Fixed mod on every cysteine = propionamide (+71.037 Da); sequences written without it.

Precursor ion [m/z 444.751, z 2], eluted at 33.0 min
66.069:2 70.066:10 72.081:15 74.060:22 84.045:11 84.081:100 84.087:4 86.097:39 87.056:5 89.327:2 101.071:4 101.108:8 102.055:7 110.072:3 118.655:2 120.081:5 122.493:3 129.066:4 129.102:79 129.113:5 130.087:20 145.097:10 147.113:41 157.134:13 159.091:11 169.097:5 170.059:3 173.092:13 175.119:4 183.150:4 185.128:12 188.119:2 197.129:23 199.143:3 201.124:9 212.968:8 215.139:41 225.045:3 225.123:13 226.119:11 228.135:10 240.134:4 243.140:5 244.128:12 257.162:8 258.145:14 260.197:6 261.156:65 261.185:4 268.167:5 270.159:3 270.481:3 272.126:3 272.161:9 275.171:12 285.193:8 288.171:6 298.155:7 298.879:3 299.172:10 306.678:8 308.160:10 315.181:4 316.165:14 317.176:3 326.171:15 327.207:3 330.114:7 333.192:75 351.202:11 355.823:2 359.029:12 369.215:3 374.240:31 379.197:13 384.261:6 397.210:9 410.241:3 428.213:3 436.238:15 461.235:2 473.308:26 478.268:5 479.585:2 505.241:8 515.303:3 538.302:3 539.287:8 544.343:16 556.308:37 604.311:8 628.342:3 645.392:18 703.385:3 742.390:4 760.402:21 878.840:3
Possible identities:
  KGVVGDWK: firm, 99%
PTMs: none | Share of listed intensity explained: 42% | Protein: Sulfotransferase (LOC783020, E1BJ78) | Location: 260-267 | Organism: Bos taurus | Measured neutral mass: 887.487 Da | Residues the ladder does not order: G5-D6
Peaks accounted for: Imm-V at 72.081, Imm-K-NH3 at 84.081, a1 at 101.108, y1-H2O at 129.102, y1-NH3 at 130.087, y1 at 147.113, Imm-W at 159.091, b2-NH3 at 169.097, b3-NH3 at 268.167, internal VGD at 272.126, b3 at 285.193, y2-H2O at 315.181, y2-NH3 at 316.165, y2 at 333.192, b4 at 384.261, parent-NH3++ at 436.238, y4 at 505.241, b6-H2O at 538.302, b6-NH3 at 539.287, b6 at 556.308, y5 at 604.311, y6 at 703.385, b7 at 742.390, y7 at 760.402

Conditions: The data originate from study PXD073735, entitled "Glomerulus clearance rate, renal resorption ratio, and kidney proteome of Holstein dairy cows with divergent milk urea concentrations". Sampled organism(s): Bos taurus. The sample: strain: German Holstein; material: kidney cortex and medulla; medium: total mixed ration, 15% crude protein. Proteins were subjected to digestion with trypsin. Instrument of acquisition: Q Exactive HF.